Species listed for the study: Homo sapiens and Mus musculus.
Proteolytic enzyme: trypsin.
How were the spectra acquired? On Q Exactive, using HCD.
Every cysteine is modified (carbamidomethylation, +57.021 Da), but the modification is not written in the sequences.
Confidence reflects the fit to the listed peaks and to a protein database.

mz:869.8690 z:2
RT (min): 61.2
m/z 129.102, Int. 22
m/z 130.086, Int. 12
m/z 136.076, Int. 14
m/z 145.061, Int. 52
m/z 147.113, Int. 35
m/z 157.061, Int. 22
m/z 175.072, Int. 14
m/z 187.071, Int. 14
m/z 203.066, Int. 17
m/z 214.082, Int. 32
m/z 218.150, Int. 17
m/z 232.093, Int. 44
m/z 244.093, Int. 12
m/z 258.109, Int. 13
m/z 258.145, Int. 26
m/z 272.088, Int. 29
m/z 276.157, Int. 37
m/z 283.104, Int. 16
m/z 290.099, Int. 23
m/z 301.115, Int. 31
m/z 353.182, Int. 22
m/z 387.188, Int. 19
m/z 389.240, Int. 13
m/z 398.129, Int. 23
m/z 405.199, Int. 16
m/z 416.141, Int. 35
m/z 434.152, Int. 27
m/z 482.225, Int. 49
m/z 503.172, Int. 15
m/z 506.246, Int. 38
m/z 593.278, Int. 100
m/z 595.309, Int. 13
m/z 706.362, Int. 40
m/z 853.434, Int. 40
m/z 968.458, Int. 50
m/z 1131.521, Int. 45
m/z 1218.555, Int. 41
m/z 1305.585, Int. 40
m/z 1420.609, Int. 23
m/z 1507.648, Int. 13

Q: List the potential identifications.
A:
- SGSSDSSYDFLSTEEK 99%

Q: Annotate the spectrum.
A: y5 = 593.278; b2 = 145.061; y8 = 968.458; y9 = 1131.521; b3 = 232.093; y10 = 1218.555; y7 = 853.434; y11 = 1305.585; y6 = 706.362; y4 = 506.246; y2 = 276.157; b5-H2O = 416.141; y1 = 147.113; b3-H2O = 214.082; b4-H2O = 301.115; internal SSD-H2O = 272.088; b5 = 434.152; y2-H2O = 258.145; internal SSD = 290.099; y12 = 1420.609; internal SS-H2O = 157.061; y1-H2O = 129.102; y3-H2O = 387.188; internal SD = 203.066; y3 = 405.199; b6-H2O = 503.172; Imm-Y = 136.076; internal SS = 175.072; y13 = 1507.648; y1-NH3 = 130.086

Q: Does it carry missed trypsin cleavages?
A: No missed cleavages.

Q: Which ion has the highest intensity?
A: The ion at m/z 593.278 is y5, corresponding to the last 5 residues (STEEK), charge 1+.

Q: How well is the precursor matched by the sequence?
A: m/z calculated: 869.8681. Resulting error: +1.0 ppm.

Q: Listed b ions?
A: b2, b3 and b5.